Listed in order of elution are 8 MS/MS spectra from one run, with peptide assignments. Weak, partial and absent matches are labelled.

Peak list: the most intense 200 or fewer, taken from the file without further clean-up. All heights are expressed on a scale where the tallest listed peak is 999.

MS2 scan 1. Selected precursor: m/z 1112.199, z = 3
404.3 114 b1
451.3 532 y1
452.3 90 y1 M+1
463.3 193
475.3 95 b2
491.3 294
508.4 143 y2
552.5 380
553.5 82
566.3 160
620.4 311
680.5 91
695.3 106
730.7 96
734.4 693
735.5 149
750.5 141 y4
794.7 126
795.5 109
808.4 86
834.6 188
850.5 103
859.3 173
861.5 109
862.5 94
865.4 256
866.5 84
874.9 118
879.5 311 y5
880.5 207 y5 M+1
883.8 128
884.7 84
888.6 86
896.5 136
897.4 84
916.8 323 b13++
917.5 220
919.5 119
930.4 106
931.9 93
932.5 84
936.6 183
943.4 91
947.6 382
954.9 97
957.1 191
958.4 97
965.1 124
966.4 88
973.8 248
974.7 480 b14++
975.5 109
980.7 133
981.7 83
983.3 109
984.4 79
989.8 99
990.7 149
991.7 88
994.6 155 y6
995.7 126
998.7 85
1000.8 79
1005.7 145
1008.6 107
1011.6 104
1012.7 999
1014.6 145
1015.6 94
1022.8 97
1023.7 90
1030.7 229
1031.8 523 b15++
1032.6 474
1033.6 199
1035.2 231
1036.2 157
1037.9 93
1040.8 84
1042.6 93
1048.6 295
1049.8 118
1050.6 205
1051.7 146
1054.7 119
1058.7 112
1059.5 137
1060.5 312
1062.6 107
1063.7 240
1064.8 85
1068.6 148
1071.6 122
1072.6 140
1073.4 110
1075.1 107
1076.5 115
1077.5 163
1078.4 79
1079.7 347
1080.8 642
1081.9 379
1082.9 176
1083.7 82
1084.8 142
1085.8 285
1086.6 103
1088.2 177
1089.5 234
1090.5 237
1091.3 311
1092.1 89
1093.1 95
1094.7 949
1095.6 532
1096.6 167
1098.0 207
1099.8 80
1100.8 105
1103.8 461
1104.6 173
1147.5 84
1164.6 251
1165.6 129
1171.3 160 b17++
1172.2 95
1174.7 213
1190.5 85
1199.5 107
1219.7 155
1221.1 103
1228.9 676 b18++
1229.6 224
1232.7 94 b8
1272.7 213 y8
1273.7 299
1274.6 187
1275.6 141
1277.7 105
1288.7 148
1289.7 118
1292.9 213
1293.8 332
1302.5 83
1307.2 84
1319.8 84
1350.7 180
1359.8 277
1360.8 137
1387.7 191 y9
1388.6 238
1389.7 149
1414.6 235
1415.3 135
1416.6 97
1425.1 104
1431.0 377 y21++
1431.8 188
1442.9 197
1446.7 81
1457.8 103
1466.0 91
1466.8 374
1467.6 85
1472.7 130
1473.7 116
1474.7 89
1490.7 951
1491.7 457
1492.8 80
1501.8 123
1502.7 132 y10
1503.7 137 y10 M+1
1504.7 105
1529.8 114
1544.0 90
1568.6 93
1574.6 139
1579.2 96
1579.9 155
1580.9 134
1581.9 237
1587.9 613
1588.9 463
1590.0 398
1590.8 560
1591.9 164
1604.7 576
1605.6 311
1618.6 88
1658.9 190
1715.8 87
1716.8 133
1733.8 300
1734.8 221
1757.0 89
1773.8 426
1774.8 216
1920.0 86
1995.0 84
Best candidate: (tmtpro)-VAPYR(cit)PDQQVEEDDDFMDENQGK(tmtpro) [low, 55%] or (tmtpro)-VAPYRPDQQ(deam)VEEDDDFMDENQGK(tmtpro) [very low, 15%] or (tmtpro)-VAPYRPDQ(deam)QVEEDDDFMDENQGK(tmtpro) [very low, 15%]
The site of the modification is ambiguous.

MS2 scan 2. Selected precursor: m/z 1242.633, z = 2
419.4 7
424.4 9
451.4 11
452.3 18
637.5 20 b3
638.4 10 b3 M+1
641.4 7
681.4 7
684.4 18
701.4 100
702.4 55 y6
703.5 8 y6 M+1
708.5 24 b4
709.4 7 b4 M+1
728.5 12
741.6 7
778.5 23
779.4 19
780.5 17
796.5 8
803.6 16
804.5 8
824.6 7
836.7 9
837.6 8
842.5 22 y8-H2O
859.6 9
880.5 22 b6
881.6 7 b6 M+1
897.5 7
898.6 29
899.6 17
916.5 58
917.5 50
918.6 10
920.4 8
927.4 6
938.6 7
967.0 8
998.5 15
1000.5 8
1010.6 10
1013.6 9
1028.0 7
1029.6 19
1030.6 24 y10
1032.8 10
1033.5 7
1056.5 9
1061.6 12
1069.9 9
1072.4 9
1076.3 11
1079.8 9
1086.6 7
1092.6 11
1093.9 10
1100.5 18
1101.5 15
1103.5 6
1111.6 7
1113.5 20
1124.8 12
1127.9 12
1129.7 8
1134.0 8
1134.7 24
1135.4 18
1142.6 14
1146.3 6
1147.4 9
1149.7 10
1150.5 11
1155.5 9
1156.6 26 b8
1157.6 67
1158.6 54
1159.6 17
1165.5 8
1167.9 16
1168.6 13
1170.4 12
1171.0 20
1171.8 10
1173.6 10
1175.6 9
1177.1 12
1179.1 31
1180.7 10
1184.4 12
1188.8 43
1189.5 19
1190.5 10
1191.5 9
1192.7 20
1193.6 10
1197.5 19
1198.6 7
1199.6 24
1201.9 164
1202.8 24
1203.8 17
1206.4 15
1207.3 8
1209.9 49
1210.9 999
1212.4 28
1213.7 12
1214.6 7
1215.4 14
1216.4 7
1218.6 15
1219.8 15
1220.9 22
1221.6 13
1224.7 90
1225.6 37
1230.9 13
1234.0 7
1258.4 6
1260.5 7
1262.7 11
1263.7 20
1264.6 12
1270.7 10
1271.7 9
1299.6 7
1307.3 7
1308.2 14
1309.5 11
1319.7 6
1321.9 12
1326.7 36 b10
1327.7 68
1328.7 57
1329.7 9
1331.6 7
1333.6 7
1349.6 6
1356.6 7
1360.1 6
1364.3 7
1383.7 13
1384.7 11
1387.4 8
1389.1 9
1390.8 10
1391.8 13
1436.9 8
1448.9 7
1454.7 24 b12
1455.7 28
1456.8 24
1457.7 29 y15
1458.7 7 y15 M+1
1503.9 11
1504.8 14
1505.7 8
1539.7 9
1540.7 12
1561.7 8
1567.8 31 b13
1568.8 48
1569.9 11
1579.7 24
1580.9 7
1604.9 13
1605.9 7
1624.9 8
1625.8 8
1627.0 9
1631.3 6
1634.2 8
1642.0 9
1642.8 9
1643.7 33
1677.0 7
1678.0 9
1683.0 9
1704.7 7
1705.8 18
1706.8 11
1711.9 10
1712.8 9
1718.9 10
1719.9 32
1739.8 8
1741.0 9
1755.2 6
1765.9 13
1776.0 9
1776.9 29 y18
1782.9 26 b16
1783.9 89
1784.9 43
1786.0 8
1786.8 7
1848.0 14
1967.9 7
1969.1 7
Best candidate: (tmtpro)-FGQAATM(ox)EGIGAIGGTPPAFN(deam)R [very low, 30%]

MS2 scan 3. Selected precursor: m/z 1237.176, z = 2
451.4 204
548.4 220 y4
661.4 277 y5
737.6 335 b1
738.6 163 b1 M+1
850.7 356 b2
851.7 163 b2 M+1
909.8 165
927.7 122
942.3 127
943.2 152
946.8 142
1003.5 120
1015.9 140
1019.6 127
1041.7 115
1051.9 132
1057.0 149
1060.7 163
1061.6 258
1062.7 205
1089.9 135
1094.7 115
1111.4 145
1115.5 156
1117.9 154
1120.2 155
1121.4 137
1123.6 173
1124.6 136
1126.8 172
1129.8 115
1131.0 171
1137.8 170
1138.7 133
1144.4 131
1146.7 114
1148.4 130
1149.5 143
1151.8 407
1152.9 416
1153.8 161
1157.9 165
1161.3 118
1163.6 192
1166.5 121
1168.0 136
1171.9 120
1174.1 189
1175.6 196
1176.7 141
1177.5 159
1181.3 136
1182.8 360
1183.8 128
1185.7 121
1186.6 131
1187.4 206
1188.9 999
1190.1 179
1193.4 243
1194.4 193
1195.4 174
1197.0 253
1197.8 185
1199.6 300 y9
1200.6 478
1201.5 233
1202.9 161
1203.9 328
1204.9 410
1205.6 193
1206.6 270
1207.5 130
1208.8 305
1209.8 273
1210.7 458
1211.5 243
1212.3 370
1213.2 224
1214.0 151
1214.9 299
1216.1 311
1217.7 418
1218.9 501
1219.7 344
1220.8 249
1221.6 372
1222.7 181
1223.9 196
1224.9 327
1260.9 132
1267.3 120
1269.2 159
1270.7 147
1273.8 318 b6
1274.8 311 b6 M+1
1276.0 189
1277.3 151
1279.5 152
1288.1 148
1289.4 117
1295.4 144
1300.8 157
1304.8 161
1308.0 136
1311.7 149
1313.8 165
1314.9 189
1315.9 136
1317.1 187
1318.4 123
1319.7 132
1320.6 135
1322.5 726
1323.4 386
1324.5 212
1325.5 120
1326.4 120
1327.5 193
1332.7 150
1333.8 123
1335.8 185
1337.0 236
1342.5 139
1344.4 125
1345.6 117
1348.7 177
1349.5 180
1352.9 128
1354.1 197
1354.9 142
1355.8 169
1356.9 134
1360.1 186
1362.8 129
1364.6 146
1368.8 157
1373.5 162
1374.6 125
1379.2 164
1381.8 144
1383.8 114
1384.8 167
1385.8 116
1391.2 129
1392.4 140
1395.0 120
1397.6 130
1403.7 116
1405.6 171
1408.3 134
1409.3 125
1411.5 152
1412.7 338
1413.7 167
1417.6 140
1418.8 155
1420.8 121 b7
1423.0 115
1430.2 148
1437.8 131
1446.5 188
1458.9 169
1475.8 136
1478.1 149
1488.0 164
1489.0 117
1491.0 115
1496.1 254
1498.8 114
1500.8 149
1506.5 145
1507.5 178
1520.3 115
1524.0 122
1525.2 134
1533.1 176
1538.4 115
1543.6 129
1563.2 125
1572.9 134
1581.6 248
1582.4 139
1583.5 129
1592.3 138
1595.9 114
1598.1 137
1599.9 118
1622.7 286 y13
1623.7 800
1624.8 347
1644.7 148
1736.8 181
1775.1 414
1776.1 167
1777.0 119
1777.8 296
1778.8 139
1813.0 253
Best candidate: (tmtpro)-K(tmtpro)IPNPDFFEDLEPFR as its M+1 isotope [very low, 25%] or (tmtpro)-K(tmtpro)IPN(deam)PDFFEDLEPFR [very low, 20%]
The 1 Da shift has two readings: isotope or deamidation.

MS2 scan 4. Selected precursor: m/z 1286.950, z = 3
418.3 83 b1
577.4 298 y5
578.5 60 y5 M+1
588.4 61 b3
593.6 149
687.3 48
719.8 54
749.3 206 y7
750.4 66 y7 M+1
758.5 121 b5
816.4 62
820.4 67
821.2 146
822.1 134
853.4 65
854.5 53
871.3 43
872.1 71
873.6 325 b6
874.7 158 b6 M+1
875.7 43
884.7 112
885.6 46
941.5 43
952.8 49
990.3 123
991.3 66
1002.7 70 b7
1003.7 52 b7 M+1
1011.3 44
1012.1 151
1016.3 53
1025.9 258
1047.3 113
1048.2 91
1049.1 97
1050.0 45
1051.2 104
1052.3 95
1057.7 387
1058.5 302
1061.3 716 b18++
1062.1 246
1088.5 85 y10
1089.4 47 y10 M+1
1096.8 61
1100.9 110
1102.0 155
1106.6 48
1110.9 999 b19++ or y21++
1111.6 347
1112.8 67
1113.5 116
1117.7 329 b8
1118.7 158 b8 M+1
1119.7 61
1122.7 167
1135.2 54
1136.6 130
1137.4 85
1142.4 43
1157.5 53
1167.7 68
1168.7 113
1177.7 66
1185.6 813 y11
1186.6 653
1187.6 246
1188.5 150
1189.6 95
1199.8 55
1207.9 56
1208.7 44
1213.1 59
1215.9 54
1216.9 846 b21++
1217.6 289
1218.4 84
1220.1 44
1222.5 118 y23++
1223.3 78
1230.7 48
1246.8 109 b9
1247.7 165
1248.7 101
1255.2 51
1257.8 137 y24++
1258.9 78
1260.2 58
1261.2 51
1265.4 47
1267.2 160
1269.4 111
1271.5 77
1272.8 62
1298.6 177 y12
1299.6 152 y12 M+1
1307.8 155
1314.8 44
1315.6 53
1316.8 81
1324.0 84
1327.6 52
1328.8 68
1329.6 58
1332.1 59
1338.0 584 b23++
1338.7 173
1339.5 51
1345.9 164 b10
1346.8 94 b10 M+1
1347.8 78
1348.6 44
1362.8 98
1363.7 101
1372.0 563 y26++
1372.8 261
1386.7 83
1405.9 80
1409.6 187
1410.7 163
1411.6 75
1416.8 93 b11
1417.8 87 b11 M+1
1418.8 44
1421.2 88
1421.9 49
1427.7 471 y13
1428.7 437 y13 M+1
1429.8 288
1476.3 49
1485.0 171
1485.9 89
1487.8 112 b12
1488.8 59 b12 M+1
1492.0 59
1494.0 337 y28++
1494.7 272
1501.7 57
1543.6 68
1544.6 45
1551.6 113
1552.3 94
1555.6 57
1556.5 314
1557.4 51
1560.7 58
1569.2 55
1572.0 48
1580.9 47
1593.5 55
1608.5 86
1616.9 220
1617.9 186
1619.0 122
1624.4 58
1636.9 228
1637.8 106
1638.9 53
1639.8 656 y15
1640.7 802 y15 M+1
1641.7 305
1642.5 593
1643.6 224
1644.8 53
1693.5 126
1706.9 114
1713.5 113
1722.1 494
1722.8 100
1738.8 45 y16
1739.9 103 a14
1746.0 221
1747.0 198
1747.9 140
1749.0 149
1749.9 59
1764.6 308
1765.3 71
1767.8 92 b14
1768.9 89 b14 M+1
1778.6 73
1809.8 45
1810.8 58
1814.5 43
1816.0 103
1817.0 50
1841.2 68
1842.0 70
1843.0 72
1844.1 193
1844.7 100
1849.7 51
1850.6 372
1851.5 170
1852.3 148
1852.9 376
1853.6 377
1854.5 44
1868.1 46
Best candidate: (tmtpro)-LGLGIDEDEVAAEEPNAAVPDEIPPLEGDEDASR + a sodium ion in place of a proton (+21.982 Da) (site open) [low, 40%]

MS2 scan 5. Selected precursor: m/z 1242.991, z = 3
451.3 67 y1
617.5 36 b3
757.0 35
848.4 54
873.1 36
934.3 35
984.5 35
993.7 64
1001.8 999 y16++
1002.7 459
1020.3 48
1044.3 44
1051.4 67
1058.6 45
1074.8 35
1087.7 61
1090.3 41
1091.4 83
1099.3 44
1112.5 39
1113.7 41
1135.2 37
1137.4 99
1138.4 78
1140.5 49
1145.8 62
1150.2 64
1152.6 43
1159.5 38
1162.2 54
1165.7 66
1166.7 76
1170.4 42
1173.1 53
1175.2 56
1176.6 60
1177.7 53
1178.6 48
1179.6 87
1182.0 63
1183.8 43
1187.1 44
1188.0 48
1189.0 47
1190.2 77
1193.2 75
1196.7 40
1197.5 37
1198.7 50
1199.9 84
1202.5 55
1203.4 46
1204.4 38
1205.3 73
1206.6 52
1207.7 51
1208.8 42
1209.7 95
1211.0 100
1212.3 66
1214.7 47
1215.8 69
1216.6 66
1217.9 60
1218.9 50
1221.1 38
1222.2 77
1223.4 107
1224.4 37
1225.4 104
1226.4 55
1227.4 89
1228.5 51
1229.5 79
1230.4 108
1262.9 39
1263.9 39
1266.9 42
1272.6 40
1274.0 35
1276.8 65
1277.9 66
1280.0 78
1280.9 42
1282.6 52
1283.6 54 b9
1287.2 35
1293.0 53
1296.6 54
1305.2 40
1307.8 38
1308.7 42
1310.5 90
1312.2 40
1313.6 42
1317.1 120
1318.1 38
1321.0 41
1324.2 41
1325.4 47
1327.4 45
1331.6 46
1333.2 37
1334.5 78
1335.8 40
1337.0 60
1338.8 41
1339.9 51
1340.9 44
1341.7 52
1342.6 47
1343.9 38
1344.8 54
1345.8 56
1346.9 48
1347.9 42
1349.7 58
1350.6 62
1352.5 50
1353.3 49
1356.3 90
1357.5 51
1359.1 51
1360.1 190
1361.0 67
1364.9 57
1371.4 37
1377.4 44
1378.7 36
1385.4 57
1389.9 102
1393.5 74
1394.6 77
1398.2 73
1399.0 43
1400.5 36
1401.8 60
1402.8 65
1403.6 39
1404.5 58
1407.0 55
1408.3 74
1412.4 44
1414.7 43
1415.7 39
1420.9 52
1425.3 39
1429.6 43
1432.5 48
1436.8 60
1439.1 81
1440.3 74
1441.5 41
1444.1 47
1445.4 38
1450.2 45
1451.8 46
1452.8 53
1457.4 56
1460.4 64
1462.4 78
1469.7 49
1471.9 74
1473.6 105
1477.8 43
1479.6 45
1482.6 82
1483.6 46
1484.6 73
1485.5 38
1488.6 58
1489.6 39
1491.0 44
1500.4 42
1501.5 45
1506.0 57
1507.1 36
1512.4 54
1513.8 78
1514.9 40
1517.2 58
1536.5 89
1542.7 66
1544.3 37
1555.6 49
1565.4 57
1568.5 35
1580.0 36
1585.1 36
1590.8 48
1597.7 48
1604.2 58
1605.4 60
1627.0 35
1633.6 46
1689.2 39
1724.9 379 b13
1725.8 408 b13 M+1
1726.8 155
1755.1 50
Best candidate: (tmtpro)-AIQPDAGYYNDLVPPIGMLNNPMNAVTTK(tmtpro) as its M+1 isotope [very low, 30%] or (tmtpro)-AIQPDAGYYNDLVPPIGMLN(deam)NPMNAVTTK(tmtpro) [very low, 10%]
The 1 Da shift has two readings: isotope or deamidation.

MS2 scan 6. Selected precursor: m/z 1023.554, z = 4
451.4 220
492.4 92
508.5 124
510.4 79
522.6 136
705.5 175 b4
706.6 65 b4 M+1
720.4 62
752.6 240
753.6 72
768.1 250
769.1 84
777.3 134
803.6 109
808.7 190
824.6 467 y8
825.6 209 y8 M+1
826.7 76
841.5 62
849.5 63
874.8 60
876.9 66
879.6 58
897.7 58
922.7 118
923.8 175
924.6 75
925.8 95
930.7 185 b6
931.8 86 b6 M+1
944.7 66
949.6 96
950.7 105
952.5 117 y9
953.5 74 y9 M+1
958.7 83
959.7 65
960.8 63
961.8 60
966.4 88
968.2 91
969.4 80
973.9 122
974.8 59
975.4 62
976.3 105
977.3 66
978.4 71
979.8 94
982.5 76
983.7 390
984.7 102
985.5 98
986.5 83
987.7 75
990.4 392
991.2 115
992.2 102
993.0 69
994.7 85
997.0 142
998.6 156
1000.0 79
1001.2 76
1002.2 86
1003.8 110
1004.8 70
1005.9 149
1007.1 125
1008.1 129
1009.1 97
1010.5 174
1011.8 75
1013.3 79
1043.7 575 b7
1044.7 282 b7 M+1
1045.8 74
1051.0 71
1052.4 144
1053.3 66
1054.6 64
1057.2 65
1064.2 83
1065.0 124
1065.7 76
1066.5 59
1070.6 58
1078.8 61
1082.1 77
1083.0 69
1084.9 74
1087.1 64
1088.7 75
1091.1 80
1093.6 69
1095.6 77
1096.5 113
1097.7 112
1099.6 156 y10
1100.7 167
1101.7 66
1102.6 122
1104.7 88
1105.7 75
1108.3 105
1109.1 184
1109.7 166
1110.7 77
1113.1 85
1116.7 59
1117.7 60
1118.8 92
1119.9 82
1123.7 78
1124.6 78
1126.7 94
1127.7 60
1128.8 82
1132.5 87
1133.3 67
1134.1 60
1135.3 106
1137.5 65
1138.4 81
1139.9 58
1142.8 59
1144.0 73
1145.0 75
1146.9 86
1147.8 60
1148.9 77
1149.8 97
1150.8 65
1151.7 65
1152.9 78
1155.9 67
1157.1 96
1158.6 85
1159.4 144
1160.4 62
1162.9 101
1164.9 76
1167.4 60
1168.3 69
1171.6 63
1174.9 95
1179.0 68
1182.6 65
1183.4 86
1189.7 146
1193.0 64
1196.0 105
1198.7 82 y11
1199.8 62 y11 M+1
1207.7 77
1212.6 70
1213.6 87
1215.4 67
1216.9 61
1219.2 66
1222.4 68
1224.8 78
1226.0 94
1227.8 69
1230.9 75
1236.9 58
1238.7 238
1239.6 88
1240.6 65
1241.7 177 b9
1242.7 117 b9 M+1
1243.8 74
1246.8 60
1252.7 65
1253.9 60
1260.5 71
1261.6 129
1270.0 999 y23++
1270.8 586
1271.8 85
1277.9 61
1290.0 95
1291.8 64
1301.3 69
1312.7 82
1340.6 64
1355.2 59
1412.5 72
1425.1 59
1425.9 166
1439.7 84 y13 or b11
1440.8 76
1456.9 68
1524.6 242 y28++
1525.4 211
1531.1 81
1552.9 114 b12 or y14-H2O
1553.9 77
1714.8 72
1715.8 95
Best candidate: (tmtpro)-LSSLPQIPTPTLPPPPSETDFMLQVFQPSPSLAPR as its M+1 isotope [fairly high, 85%] or (tmtpro)-LSSLPQIPTPTLPPPPSETDFMLQ(deam)VFQPSPSLAPR [very low, 5%]
The 1 Da shift has two readings: isotope or deamidation.
Modifications: a TMTpro tag on the N-terminus

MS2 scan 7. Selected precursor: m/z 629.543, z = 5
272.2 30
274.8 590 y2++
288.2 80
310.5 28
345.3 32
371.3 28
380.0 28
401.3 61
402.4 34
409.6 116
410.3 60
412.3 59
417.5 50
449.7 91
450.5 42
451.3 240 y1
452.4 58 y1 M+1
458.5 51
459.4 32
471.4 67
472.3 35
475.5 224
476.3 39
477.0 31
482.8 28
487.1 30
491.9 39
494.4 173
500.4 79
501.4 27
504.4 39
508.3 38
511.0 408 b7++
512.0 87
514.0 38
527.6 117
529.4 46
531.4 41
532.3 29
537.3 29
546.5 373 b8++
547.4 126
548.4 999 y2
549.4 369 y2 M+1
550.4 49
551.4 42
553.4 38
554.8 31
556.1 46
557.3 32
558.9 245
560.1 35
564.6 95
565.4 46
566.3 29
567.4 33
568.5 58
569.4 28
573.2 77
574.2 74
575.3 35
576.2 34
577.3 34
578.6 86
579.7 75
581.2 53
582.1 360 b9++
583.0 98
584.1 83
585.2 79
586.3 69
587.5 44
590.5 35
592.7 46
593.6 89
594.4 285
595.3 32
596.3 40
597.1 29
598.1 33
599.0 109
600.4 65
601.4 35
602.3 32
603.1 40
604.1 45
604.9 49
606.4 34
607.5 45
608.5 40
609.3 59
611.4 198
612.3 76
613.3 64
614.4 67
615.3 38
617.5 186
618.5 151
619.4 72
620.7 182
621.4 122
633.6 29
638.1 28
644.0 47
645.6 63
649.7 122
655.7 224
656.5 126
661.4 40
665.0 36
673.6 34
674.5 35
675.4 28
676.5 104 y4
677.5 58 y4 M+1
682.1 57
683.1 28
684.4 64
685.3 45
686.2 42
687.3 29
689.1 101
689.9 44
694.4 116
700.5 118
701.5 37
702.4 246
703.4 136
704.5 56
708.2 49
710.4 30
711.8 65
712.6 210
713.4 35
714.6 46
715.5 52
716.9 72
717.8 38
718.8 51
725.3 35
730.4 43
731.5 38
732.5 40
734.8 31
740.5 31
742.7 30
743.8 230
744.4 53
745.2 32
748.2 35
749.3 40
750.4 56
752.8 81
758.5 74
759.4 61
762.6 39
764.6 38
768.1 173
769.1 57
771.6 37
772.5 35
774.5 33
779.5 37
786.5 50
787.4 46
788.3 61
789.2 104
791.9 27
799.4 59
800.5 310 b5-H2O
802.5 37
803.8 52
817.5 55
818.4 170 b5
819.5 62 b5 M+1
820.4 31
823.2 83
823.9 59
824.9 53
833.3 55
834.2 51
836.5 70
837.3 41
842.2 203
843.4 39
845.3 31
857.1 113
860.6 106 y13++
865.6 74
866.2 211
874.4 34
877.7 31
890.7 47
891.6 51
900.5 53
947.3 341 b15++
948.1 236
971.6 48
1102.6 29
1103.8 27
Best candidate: (tmtpro)-ELAAEMAAAFLNENLPESIFGAPK(tmtpro) as its M+2 isotope [fairly high, 90%] or (tmtpro)-ELAAEMAAAFLNEN(deam)LPESIFGAPK(tmtpro) as its M+1 isotope [very low, 5%]
The 1 Da shift has two readings: isotope or deamidation.
Modifications: a TMTpro tag on the N-terminus and a TMTpro tag on K24

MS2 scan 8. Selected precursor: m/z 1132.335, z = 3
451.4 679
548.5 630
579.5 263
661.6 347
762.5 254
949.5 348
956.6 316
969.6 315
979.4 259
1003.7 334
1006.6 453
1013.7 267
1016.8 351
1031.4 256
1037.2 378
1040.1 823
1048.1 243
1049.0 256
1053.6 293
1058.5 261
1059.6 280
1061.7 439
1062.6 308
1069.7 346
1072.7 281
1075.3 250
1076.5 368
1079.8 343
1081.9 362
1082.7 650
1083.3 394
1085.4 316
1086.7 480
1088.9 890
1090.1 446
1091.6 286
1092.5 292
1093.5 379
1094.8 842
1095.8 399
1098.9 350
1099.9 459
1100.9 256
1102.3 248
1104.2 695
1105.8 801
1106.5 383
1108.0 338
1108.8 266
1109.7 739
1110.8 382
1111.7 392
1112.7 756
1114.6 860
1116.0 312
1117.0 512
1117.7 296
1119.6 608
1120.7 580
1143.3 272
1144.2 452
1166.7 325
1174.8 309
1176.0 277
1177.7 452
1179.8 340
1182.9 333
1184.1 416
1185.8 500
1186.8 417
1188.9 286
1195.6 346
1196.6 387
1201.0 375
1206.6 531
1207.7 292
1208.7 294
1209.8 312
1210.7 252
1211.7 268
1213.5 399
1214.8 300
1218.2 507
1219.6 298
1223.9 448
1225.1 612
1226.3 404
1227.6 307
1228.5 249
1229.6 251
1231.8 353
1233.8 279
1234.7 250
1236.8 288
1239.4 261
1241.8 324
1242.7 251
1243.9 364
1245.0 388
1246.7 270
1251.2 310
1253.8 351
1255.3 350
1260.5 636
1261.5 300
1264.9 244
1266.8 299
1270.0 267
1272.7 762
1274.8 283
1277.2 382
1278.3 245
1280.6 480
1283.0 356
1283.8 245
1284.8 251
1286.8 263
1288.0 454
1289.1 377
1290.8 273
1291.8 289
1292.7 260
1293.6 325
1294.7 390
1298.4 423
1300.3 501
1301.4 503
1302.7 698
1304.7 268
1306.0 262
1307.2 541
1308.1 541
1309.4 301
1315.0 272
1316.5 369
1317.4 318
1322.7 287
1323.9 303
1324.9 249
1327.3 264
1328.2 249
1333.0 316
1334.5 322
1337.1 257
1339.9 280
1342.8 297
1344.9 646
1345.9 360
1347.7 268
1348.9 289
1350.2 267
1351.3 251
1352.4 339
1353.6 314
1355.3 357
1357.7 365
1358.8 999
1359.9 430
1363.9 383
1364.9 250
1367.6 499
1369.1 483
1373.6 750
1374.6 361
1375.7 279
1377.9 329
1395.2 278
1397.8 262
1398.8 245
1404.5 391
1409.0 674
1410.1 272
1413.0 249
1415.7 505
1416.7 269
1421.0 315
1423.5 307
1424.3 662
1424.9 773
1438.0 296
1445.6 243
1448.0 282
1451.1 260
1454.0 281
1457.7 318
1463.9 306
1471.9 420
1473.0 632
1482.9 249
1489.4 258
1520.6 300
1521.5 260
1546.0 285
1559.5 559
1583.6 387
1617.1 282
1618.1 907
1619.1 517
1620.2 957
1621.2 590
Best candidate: not identified

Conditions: The sample was taken from Homo sapiens. HEK293T cells were subjected to Torin1 treatment or withdrawal of single amino acids, and newly synthesized proteins were labelled with azidohomoalanine, enriched on streptavidin and quantified by TMTpro 16plex. The sample: strain: HEK293T; material: cultured cells; extract: AHA-labelled newly synthesized proteins, streptavidin enrichment. enzyme=trypsin. Data were collected with CID fragmentation on Orbitrap Fusion Lumos. Fragment masses are of low resolution, good to about 0.5 m/z.